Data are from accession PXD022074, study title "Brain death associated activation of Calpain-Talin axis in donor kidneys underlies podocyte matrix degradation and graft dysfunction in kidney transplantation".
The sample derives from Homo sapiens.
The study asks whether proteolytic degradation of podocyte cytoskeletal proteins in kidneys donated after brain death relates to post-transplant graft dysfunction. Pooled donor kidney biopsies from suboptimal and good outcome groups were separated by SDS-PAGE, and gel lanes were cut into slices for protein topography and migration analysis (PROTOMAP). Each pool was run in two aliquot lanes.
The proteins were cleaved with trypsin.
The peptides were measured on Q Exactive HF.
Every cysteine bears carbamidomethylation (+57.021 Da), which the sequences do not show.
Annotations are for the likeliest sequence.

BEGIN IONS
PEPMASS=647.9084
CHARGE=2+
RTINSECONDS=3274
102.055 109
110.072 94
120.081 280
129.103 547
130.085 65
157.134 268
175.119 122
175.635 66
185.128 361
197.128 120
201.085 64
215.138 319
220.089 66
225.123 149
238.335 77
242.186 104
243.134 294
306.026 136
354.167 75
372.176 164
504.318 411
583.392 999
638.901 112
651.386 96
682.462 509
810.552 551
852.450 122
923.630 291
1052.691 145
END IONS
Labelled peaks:
175.119	y1
583.392	y5
682.462	y6
810.552	y7
923.630	y8
1052.691	y9
243.134	b2
372.176	b3
225.123	b2-H2O
354.167	b3-H2O
102.055	a1
215.138	a2
638.901	precursor-H2O²⁺
197.128	int(VP)
242.186	int(LK)
Match: ELELKVPLVVR
Conf.: 0.99
Modifications: none
Formula: C60H107N15O16
Precursor error: +0.2 ppm
Matched intensity: 60%
Bond coverage: 6 of 10
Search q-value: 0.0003
Protein's organism: Homo sapiens
Precursor neutral mass: 1293.802 Da